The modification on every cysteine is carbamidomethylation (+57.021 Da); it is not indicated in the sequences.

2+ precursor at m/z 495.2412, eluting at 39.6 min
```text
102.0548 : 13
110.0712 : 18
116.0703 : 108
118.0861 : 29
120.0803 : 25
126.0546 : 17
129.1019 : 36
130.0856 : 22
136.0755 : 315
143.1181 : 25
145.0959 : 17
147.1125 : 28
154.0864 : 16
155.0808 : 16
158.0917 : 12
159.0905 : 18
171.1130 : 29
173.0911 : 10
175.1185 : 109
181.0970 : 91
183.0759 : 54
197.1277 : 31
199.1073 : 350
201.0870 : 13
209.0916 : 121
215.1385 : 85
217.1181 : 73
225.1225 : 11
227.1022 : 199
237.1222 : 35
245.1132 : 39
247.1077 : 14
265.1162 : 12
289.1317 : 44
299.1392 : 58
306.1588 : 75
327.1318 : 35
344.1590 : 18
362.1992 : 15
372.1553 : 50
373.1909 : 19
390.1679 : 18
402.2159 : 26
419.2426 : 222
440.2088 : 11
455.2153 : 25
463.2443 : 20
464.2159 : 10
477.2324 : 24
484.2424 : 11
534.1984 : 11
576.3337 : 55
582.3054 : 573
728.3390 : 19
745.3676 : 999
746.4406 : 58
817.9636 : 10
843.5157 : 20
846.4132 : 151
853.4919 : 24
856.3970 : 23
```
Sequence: [+42.0106]-TTYYIMR (prob. 99%)
PTMs: acetylation on the N-terminus; Theoretical neutral mass: 988.4688 Da; Explained intensity: 68%; Backbone bonds with an ion: 6 of 6; Organism: Homo sapiens; Neutral mass: 988.468 Da; Order not fixed by the main ion series: none
Fragment ions: 745.3676 = y5 | 582.3054 = y4 | 136.0755 = imm(Y) | 419.2426 = y3 | 227.1022 = b2-H2O | 846.4132 = y6 | 175.1185 = y1 | 116.0703 = a1 | 306.1588 = y2 | 217.1181 = a2 | 299.1392 = internal YY-CO | 289.1317 = y2-NH3 | 245.1132 = b2 | 237.1222 = internal TY-CO | 327.1318 = internal YY | 402.2159 = y3-NH3 | 373.1909 = y5 2+ | 728.3390 = y5-NH3 | 390.1679 = b3-H2O | 247.1077 = internal TY-H2O | 265.1162 = internal TY | 158.0917 = y1-NH3

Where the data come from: Taxon: Homo sapiens. The protease here was trypsin. Fragmentation type: HCD.